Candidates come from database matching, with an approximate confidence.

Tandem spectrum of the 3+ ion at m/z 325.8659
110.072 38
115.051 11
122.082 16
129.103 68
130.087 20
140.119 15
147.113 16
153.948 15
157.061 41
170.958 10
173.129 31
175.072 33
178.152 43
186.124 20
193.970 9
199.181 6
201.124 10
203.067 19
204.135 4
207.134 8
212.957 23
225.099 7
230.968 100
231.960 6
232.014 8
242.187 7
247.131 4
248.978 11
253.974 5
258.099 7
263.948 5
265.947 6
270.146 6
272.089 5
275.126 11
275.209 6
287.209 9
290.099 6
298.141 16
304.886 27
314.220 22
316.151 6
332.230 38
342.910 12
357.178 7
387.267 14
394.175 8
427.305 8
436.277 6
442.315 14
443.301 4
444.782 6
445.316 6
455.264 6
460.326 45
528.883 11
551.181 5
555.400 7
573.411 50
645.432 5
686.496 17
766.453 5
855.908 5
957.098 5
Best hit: SDSLIKGKK, probability 0.99
PTMs: none; Theoretical neutral mass: 974.5760 Da; Matched intensity: 41%; Bond coverage: 8 of 8; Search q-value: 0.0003; Taxon: Homo sapiens; Precursor neutral mass: 974.576 Da; Order not shown by the fragments: none
Explained peaks: y1-18 at 129.103; y5 at 573.411; y4 at 460.326; y3 at 332.230; a2 at 175.072; y3-18 at 314.220; y1-17 at 130.087; b2 at 203.067; y6 at 686.496; int. DSL-18 at 298.141; y1 at 147.113; y4-18 at 442.315; y7^2+ at 387.267; y5^2+ at 287.209; int. IKGK at 427.305; int. DSL at 316.151; y8^2+ at 444.782; y2 at 275.209; b3 at 290.099; b3-18 at 272.089; y4-17 at 443.301

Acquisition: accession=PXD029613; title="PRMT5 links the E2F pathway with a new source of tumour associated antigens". The sample is from Homo sapiens. The sample: strain: HCT116; material: colon cancer cells. These are peptides measured without any protease digest. The mass spectrometer was Orbitrap Fusion Lumos.